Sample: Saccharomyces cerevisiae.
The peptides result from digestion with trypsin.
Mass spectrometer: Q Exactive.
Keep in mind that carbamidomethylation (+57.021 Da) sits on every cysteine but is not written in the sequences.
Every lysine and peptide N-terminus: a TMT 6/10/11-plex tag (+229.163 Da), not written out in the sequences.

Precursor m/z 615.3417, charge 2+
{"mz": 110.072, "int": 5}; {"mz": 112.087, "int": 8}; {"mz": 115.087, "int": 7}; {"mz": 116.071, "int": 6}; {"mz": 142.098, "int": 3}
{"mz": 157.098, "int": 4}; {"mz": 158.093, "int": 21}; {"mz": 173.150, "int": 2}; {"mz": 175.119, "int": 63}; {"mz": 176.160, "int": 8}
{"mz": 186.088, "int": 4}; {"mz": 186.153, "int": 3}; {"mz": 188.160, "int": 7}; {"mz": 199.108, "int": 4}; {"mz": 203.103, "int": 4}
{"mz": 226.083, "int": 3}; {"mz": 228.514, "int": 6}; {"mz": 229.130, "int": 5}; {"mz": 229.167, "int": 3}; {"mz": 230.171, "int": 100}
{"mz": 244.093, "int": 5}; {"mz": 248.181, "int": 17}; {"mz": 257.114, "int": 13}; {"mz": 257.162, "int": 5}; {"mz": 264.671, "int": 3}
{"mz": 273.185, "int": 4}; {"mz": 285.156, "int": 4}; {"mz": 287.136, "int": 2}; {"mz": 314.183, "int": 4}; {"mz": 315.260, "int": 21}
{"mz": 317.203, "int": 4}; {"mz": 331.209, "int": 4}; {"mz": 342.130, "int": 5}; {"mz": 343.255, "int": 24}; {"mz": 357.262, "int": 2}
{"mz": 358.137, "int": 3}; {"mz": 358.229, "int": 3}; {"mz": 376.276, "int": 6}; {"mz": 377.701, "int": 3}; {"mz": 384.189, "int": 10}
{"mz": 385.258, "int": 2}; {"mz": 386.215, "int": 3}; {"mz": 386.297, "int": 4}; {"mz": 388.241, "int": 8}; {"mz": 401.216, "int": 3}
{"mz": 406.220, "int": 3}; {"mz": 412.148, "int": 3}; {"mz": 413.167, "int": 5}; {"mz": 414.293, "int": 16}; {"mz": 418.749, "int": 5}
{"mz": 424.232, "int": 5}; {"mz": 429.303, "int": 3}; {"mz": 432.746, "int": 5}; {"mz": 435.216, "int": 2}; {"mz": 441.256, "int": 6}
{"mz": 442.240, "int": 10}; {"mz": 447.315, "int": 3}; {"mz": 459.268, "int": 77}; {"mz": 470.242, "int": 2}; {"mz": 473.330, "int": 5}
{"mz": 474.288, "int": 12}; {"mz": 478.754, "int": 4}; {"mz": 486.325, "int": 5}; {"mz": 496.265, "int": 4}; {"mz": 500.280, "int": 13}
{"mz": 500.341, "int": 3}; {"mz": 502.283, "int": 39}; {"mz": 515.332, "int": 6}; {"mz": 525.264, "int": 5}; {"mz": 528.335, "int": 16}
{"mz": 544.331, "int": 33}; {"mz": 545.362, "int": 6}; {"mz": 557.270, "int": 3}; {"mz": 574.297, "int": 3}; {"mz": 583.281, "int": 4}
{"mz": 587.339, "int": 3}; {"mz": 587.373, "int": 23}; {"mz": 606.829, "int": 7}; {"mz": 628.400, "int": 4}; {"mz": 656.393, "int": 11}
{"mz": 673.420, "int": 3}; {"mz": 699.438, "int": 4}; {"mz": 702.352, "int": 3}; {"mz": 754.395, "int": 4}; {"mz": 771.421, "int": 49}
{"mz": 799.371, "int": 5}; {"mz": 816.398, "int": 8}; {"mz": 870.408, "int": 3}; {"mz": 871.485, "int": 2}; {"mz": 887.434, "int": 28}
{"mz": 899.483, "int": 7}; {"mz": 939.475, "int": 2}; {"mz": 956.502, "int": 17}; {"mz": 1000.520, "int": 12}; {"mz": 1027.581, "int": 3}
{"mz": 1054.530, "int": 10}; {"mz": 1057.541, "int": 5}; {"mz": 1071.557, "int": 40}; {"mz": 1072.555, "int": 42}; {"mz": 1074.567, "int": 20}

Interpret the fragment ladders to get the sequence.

The uncharged mass of the precursor at m/z 615.3417 (2+) is 1228.669 Da.

With water plus a proton (19.018) as the starting point, the y ladder from the C-terminus reads:
y1 175.119: +156.101 = R
y(n) 331.209: +156.090 = a gap consistent with R, or G + V
y(n) 459.268: +128.059 = Q
y(n) 574.297: +115.029 = D
y(n) 702.352: +128.055 = Q
y(n) 816.398: +114.046 = N
y(n) 887.434: +71.036 = A
Step from the final y ion to the whole peptide (MH+): 342.24 = L/I with the terminal +229.16

The b-ion series, read from the N-terminus, with a start of 1.007 (one proton):
b1 343.255: +342.248 = L/I with the terminal +229.16
b2 414.293: +71.038 = A
b3 528.335: +114.042 = N
b4 656.393: +128.058 = Q
b5 771.421: +115.028 = D
b6 899.483: +128.062 = Q
b7 956.502: +57.019 = G
Whole peptide (MH+, less water) minus the last b ion: 255.16 = a gap consistent with R + V

From b 956.502, y 175.119 and the neutral mass: 99.06 = V

The sequence assigned to this spectrum is LANQDQGVR, and its computed mass is 1228.673 Da. The masses do not tell L from I, so that choice is not read from the ladders.

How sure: 99%
Assigned peaks:
- 230.171: cleaved tag
- 459.268: y4
- 175.119: y1
- 771.421: b5
- 887.434: y8
- 343.255: b1
- 315.260: a1
- 158.093: y1-NH3
- 956.502: b7
- 528.335: b3
- 414.293: b2
- 656.393: b4
- 442.240: y4-NH3
- 112.087: imm. R-NH3
- 816.398: y7
- 606.829: precursor-NH3 2+
- 899.483: b6
- 441.256: y4-H2O
- 799.371: y7-NH3
- 257.162: y2-NH3
- 628.400: a4
- 314.183: y3-NH3
- 386.297: a2
- 331.209: y3
- 754.395: b5-NH3
- 285.156: int(QGV)
- 702.352: y6
- 557.270: y5-NH3
- 500.341: a3
- 574.297: y5
- 870.408: y8-NH3
- 358.137: int(NQD)
- 871.485: a6
- 939.475: b7-NH3
- 435.216: y8-H2O 2+